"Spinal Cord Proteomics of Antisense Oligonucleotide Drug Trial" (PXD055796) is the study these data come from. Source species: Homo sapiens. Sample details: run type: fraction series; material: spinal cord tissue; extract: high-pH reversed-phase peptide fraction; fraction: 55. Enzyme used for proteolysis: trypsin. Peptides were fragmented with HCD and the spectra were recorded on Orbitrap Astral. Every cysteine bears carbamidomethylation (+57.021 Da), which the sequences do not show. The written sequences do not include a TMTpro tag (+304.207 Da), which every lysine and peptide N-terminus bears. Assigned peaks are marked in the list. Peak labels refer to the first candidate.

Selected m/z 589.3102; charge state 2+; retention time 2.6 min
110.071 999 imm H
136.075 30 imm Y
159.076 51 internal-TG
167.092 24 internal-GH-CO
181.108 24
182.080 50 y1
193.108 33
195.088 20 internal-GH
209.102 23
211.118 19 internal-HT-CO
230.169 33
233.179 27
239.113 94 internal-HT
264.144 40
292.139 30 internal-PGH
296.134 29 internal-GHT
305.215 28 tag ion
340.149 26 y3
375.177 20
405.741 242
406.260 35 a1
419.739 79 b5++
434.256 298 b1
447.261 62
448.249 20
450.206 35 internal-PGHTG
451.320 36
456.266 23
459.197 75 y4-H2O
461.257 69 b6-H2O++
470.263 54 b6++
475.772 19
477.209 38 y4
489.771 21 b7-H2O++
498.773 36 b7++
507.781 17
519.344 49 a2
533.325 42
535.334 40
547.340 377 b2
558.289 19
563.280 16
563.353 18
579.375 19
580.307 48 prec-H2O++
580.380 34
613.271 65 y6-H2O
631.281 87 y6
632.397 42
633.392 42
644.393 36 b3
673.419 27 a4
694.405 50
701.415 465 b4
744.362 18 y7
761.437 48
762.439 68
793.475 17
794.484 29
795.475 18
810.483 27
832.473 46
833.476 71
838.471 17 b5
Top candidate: ELPGHTGY
Reliability: 98%
Other contenders: none close
Precursor mass error: -3.5 ppm; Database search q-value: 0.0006; Neutral mass: 1176.606 Da; Peptide ends: one end was not made by the enzyme; Order not shown by the fragments: none